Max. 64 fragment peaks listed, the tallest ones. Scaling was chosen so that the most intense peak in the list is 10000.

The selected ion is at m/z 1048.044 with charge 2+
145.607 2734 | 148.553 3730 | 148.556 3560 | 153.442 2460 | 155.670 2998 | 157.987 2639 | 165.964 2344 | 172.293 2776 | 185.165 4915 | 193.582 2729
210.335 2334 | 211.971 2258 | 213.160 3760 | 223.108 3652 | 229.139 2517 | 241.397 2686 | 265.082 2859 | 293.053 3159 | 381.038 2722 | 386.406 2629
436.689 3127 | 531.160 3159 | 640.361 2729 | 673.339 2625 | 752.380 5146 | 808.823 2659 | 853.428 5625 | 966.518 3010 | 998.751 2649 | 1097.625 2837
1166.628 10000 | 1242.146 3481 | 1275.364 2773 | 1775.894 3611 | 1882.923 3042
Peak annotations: y_6 752.38 | y_7 +T 853.43 | y_8 +I 966.52 | y_10 +SL 1166.63 | y_11++ +L 640.36 | y_17 1882.92 | b_2 +VL 213.16 | a_2 185.17
Interpretation: VLGNDTSELSLITTDLEFK
How sure: fairly confident, 90%
Theoretical neutral mass: 2094.0732 Da
Bonds covered: 6 of 18

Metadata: Enzyme used for proteolysis: trypsin. MS/MS acquired on Q Exactive.